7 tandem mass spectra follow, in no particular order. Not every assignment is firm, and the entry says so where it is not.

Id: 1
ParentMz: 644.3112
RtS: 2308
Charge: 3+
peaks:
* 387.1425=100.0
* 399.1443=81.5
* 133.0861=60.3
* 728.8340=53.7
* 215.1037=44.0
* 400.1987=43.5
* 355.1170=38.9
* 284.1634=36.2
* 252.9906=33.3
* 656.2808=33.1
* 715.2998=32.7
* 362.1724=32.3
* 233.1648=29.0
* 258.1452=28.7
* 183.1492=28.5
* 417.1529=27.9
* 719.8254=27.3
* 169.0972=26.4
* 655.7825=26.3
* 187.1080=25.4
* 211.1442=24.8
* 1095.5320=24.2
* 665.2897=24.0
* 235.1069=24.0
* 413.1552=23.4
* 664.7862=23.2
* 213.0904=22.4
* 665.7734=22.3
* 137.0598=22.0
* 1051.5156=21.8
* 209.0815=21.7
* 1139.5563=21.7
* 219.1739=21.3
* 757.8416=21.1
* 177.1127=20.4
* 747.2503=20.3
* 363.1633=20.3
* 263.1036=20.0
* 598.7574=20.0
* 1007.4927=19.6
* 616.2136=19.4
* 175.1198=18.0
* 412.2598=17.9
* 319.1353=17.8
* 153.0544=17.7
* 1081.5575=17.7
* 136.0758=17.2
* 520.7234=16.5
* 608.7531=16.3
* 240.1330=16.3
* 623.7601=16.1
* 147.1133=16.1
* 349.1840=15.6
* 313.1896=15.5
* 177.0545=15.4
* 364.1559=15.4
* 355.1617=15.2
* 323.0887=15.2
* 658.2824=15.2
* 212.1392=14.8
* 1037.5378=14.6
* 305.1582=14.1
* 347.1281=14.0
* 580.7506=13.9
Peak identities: 147.1133 -> y1 +K, 728.8340 -> y13^2, 215.1037 -> b2 +VD, 362.1724 -> b3 +F, 258.1452 -> y2-H2O, 187.1080 -> a2
Best candidate: VDFIPISGFEGDNLIEK, carrying a potassium ion in place of a proton (+37.956 Da) at an undetermined site - very low, 35%; something else - moderate, 65%

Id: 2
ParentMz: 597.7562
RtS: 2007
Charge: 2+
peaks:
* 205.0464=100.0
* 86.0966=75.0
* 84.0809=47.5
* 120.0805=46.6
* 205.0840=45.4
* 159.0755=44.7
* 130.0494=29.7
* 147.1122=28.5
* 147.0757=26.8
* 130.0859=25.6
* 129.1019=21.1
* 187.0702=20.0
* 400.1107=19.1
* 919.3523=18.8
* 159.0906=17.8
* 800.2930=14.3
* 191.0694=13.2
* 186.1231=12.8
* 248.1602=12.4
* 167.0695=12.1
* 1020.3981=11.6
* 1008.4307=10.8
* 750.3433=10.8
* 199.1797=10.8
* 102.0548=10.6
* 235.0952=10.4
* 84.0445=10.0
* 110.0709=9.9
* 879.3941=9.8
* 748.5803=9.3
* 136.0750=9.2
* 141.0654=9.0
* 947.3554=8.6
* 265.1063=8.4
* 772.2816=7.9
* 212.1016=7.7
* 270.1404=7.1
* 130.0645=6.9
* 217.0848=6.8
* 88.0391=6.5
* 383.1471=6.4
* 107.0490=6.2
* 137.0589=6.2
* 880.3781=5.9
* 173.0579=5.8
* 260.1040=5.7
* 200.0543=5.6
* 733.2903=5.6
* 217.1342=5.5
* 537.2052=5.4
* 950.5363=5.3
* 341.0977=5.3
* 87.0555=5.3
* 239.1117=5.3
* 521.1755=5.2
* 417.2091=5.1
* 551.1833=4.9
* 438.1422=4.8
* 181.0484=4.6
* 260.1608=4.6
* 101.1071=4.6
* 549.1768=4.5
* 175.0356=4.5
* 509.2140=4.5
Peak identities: 147.1122 -> y1 +K, 248.1602 -> y2 +T, 879.3941 -> y6, 1008.4307 -> y7 +E, 187.0702 -> b2 +DA, 800.2930 -> b6, 947.3554 -> b7 +F, 129.1019 -> y1-H2O, 130.0859 -> y1-NH3, 88.0391 -> a1, 159.0755 -> a2, 919.3523 -> a7, 84.0445 -> Imm-E-H2O, 84.0809 -> Imm-K-NH3, 101.1071 -> Imm-K, 102.0548 -> Imm-E, 120.0805 -> Imm-F, 159.0906 -> Imm-W
Best candidate: DAEEWFFTK plus a sodium ion in place of a proton (+21.982 Da), site not determined - high, 90%

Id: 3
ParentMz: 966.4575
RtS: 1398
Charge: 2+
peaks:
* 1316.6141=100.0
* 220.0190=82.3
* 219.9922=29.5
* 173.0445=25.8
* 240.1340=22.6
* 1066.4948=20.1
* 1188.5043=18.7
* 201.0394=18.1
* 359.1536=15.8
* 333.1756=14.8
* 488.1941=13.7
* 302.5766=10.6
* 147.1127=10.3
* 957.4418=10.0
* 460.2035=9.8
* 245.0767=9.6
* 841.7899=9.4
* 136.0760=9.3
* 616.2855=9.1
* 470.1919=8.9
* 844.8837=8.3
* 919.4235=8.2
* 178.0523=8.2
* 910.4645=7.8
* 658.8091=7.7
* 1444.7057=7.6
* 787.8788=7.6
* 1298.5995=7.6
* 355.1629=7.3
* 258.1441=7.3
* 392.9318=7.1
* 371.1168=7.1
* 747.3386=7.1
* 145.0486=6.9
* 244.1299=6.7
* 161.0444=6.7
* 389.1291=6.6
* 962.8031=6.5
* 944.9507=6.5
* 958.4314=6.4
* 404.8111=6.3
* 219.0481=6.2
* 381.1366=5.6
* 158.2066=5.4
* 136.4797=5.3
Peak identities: 147.1127 -> y1 +K, 355.1629 -> y3 +GE[Cation:Na], 747.3386 -> y6 +TYQ, 1316.6141 -> y11, 658.8091 -> y11^2, 1444.7057 -> y12 +K, 844.8837 -> y14^2 +DE, 244.1299 -> b3 +SGV, 359.1536 -> b4 +D, 488.1941 -> b5 +E, 616.2855 -> b6 +K, 958.4314 -> y8-NH3, 1298.5995 -> y11-H2O, 470.1919 -> b5-H2O, 460.2035 -> a5, 957.4418 -> precursor-H2O^2, 136.0760 -> Imm-Y
Best candidate: SGVDEKPMIEVTYQGEK with a sodium ion in place of a proton (+21.982 Da) (unlocalised) - low, 40%; something else - low, 60%

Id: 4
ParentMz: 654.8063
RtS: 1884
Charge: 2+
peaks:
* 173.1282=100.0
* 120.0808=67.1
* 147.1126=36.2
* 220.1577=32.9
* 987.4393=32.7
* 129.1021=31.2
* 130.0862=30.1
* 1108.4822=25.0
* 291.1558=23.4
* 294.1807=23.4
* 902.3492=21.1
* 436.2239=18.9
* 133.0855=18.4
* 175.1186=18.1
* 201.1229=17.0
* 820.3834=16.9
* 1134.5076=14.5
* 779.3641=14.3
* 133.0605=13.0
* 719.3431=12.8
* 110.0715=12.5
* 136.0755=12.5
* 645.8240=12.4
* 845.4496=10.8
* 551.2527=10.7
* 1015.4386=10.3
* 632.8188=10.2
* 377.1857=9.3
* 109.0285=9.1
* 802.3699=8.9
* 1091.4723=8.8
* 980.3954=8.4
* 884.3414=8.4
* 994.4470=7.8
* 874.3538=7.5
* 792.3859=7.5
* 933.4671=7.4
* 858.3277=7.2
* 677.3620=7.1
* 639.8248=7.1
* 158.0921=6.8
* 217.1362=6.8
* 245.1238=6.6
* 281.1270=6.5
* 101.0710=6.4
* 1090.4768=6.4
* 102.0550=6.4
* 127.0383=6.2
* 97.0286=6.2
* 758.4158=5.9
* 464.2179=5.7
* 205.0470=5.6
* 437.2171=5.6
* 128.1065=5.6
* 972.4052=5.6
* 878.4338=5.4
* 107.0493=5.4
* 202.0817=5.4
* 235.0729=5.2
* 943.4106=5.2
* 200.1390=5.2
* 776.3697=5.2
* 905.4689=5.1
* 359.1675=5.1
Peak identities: -
Best candidate: no confident match

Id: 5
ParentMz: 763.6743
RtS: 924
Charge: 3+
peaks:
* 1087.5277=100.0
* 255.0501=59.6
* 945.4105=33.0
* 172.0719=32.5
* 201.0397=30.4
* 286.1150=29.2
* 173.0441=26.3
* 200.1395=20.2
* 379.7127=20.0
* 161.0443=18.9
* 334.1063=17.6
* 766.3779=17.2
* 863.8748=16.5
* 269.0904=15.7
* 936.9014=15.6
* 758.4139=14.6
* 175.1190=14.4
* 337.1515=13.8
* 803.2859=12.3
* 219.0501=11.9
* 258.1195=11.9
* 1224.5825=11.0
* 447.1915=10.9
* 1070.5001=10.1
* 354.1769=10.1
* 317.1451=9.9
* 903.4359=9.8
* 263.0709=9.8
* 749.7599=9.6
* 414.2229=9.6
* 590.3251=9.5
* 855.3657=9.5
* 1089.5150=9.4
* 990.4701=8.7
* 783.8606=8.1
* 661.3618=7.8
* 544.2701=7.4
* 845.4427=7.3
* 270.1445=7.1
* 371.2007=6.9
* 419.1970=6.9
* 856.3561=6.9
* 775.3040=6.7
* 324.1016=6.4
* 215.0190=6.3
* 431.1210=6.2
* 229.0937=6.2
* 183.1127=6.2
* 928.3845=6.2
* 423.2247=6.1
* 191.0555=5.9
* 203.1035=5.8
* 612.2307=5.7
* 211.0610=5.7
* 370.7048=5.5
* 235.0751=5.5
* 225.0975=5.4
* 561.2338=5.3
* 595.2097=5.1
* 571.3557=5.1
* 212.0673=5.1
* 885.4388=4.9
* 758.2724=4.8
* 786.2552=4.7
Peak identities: 175.1190 -> y1 +R, 766.3779 -> y6, 903.4359 -> y7 +H, 990.4701 -> y8 +S, 1087.5277 -> y9 +P, 544.2701 -> y9^2, 1224.5825 -> y10 +H, 783.8606 -> y13^2 +NNN, 863.8748 -> y14^2 +C[Carbamidomethyl], 945.4105 -> y15^2 +Y, 172.0719 -> b2 +GN, 286.1150 -> b3 +N, 885.4388 -> y7-H2O, 1070.5001 -> y9-NH3, 855.3657 -> y14-NH3^2, 936.9014 -> y15-NH3^2, 269.0904 -> b3-NH3, 258.1195 -> a3, 225.0975 -> internal-SH, 229.0937 -> internal-NN, 324.1016 -> internal-YC[Carbamidomethyl]
Best candidate: GNNIYC[Carbamidomethyl]NNNHPSHSNNYIR isolated at M+1 - very high, 99%
Mods: carbamidomethylation on C6 | Formula: C94H138N34O32S | Stretches of unproven order: G1-N2, S14-I18

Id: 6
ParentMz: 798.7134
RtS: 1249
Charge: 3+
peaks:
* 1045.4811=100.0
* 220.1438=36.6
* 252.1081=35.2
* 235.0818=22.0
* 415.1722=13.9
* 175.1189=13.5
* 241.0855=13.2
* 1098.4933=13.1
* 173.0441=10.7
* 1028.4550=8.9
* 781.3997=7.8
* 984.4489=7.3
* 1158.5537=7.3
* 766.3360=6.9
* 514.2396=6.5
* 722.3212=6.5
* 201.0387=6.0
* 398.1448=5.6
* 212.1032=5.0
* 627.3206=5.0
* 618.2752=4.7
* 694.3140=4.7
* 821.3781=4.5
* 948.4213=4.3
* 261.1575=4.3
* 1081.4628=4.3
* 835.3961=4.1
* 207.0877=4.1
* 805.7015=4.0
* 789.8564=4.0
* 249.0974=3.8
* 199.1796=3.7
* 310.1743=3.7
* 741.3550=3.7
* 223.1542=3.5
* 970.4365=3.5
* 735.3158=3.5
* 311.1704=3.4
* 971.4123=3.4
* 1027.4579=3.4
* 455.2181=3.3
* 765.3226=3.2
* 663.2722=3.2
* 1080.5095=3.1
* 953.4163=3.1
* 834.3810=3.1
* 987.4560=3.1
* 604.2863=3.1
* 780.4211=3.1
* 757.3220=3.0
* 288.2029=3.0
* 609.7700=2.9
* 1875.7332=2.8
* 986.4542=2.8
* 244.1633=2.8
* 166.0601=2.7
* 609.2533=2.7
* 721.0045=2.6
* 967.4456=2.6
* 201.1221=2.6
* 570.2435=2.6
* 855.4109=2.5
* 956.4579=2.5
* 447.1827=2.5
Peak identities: 175.1189 -> y1 +R, 735.3158 -> y6, 834.3810 -> y7 +V, 948.4213 -> y8 +N, 1045.4811 -> y9 +P, 1158.5537 -> y10 +I, 252.1081 -> b2 +NH, 415.1722 -> b3 +Y, 514.2396 -> b4 +V, 627.3206 -> b5 +I, 741.3550 -> b6 +N, 855.4109 -> b7 +N, 970.4365 -> b8 +D, 1098.4933 -> b9 +Q, 618.2752 -> b10^2 +H, 987.4560 -> b17^2, 1027.4579 -> y9-H2O, 1028.4550 -> y9-NH3, 235.0818 -> b2-NH3, 398.1448 -> b3-NH3, 953.4163 -> b8-NH3, 1081.4628 -> b9-NH3, 609.7700 -> b10-NH3^2, 821.3781 -> b14-NH3^2, 212.1032 -> internal-PN, 311.1704 -> internal-PNV
Best candidate: NHYVINNDQHIPNVNSNMNR isolated at M+1 - very high, 99%
Mods: none | Formula: C99H153N35O33S | Stretches of unproven order: N1-H2, N15-N17, M18-N19

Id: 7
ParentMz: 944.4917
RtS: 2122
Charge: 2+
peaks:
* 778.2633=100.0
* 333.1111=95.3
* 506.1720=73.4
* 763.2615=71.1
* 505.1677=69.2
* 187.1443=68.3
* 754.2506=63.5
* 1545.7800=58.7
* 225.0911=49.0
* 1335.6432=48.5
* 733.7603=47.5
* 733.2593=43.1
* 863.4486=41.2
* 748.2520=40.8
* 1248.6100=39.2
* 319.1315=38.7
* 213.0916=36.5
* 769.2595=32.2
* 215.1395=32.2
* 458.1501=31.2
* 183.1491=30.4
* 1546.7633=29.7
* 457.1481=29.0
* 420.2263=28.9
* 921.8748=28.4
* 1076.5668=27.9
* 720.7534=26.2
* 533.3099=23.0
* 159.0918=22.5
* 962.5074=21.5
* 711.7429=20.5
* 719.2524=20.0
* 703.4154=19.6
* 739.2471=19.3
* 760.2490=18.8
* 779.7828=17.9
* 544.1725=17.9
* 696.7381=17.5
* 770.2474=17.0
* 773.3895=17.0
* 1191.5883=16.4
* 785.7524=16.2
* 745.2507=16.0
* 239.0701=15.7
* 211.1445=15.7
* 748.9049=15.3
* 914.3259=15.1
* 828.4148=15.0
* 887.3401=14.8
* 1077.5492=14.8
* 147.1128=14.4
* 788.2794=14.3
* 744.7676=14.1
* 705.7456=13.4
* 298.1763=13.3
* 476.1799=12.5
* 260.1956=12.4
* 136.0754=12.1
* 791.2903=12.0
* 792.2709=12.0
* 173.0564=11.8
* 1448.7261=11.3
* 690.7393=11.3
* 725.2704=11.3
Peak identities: 147.1128 -> y1 +K, 260.1956 -> y2 +I, 420.2263 -> y3 +C[Carbamidomethyl], 533.3099 -> y4 +L, 703.4154 -> y6 +GL, 863.4486 -> y7 +C[Carbamidomethyl], 962.5074 -> y8 +V, 1077.5492 -> y9 +N[Deamidated], 1191.5883 -> y10 +N, 1248.6100 -> y11 +G, 1335.6432 -> y12 +S, 1448.7261 -> y13 +L, 1545.7800 -> y14 +P, 773.3895 -> y14^2, 215.1395 -> b2 +TL, 828.4148 -> y15-H2O^2, 187.1443 -> a2, 298.1763 -> internal-PLS
Best candidate: TLQPLSGNN[Deamidated]VC[Carbamidomethyl]GLLC[Carbamidomethyl]IK - low, 50%; TLQPLSGN[Deamidated]NVC[Carbamidomethyl]GLLC[Carbamidomethyl]IK - low, 45%

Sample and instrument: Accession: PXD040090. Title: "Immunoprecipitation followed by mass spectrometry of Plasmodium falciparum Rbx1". Sample organism: Plasmodium falciparum 3D7. Interaction partners of the Plasmodium falciparum RING-box protein Rbx1 were identified by Myc-Trap immunoprecipitation from parasites episomally expressing myc-tagged PfRbx1. Wild type D10 parasites processed the same way served as the control, with three experiments each. Sample conditions: treatment: Myc-Trap immunoprecipitation; extract: anti-Myc immunoprecipitate eluate. Enzymatic digestion was performed using trypsin. Tandem mass spectra were obtained on Q Exactive HF by means of HCD fragmentation.